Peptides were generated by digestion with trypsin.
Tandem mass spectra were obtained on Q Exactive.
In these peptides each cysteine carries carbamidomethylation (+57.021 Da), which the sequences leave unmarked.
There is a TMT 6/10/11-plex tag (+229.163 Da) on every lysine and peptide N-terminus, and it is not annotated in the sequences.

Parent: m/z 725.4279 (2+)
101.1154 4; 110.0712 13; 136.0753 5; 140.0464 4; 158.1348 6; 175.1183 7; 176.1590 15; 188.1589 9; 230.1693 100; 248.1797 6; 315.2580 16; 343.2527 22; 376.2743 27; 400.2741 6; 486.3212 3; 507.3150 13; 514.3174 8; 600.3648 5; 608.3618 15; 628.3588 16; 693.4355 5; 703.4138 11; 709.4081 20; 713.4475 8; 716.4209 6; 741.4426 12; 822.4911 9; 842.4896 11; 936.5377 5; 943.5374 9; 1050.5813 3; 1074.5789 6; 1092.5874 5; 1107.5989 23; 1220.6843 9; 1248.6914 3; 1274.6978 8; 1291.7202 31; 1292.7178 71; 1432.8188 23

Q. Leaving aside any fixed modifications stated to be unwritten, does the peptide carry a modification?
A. None.

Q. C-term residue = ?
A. That is lysine (K).

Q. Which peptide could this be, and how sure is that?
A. IGNNLTTMK, near certain, 99%

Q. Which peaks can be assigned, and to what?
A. whole tag at 230.1693; a1+ at 315.2580; b1+ at 343.2527; y1+ at 376.2743; b2+ at 400.2741; a3+ at 486.3212; y2+ at 507.3150; b3+ at 514.3174; a4+ at 600.3648; y3+ at 608.3618; b4+ at 628.3588; y4+ at 709.4081; a5+ at 713.4475; precursor-H2O++ at 716.4209; b5+ at 741.4426; y5+ at 822.4911; b6+ at 842.4896; y6+ at 936.5377; b7+ at 943.5374; y7+ at 1050.5813; b8+ at 1074.5789; y8+ at 1107.5989

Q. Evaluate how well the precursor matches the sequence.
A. m/z calculated: 725.4286. Resulting error: -1.0 ppm.